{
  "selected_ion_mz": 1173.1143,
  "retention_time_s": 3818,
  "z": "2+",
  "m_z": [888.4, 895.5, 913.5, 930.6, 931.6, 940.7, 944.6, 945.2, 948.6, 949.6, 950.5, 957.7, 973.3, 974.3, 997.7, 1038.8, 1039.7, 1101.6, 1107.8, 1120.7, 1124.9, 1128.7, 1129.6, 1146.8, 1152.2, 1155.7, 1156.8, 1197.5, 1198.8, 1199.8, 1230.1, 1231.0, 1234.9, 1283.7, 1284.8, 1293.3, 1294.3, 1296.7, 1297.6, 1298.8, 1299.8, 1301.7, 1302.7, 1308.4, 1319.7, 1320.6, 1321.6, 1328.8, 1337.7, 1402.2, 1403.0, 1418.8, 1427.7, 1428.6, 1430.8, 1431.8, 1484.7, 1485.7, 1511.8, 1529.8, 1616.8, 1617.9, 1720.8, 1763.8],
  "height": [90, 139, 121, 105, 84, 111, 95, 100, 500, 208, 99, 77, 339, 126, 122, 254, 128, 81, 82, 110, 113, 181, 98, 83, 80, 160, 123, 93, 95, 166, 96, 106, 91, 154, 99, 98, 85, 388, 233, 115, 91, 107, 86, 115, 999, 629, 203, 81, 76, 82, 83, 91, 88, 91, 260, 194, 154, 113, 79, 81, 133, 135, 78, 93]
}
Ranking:
- LGLALNFSVFYYEILNSPER, probability 90%
Modifications: none
Matched intensity: 14%
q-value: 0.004
Source protein: 14-3-3-like protein (P52908)
Organism: Chlamydomonas reinhardtii
Order taken from the database: L1-N6, E13-R20
Peaks accounted for:
mz,ion
1430.8,y11
1431.8,y11 13C
1283.7,y10
1617.9,y13 13C
1616.8,y13
1120.7,y9
1284.8,y10 13C
1763.8,y14
1529.8,y12
1511.8,y12-18
957.7,y8

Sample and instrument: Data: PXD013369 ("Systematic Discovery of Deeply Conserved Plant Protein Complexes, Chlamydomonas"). Organism(s): Chlamydomonas reinhardtii. Recorded for this sample: run type: fraction series; material: whole cells; fraction: 50. Digested with trypsin. Fragmentation | CID. Fragments were measured at unit resolution, so match them within 0.5 m/z.